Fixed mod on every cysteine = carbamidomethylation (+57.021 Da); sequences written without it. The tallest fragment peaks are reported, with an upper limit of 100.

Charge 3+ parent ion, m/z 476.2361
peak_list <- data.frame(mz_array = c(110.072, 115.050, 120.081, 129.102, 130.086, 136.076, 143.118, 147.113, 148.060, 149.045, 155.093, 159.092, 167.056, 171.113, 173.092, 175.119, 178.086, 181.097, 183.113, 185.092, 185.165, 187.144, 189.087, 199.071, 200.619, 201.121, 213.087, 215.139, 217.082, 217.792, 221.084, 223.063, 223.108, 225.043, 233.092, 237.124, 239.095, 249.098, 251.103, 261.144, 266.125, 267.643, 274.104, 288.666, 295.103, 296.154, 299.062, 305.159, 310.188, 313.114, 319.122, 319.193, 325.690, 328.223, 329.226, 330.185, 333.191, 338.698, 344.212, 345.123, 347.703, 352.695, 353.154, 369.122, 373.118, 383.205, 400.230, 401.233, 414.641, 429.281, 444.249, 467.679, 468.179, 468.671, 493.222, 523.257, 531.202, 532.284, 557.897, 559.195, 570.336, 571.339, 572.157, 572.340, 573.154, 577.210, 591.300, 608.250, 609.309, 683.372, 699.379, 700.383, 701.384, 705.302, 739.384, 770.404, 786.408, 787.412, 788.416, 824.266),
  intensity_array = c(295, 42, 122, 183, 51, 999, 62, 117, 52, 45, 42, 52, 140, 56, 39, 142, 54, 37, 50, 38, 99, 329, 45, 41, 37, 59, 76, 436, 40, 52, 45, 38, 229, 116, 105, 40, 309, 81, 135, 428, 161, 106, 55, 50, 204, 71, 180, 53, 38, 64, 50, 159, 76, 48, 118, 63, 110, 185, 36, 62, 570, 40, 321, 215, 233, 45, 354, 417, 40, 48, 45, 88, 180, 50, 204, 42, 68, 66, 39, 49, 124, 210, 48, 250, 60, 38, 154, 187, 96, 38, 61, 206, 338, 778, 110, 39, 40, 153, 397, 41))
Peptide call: HQK[GG]TIPDCWK
Assignment confidence: 99%
Mods: a diglycine remnant of ubiquitin on K3; Molecular formula: C62H95N19O18S; Calculated monoisotopic mass: 1425.6823 Da; Error: +2.9 ppm; Matched intensity: 24%; Protein match: Zinc finger C2H2-type/integrase DNA-binding domain (A0A0F7SF08); Species: Phaffia rhodozyma; Neutral mass: 1425.686 Da; Order not shown by the fragments: H1-Q2, K3-T4
Annotated peaks: 705.302 (y5); 353.154 (y5^2+); 110.072 (H immonium); 373.118 (int PDC); 493.222 (y3); 608.250 (y4); 129.102 (y1-H2O); 266.125 (b2); 591.300 (b4-H2O); 147.113 (y1); 333.191 (y2); 609.309 (b4); 249.098 (b2-NH3); 296.154 (b4-H2O^2+); 305.159 (b4^2+); 159.092 (W immonium); 130.086 (y1-NH3); 559.195 (int PDCW); 352.695 (b5-H2O^2+)
Probably co-isolated: YSEGLPGAR [z=2] - 175.119 (y1); 251.103 (b2); 400.230 (y4); 570.336 (y6); 699.379 (y7); 786.408 (y8)

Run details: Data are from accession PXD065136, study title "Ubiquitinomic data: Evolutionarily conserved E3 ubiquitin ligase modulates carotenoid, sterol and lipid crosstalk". The biological material was derived from Phaffia rhodozyma. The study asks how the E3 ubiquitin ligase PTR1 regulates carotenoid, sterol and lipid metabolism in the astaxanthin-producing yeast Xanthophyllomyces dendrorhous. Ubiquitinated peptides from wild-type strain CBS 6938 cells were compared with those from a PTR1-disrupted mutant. Sample details: strain: CBS 6938; genotype: wild type; material: cells; time: 12 h culture; extract: K-ε-GG ubiquitin remnant peptide enrichment. Proteins were cut into peptides with trypsin. Instrument = Q Exactive HF-X; fragmentation = HCD.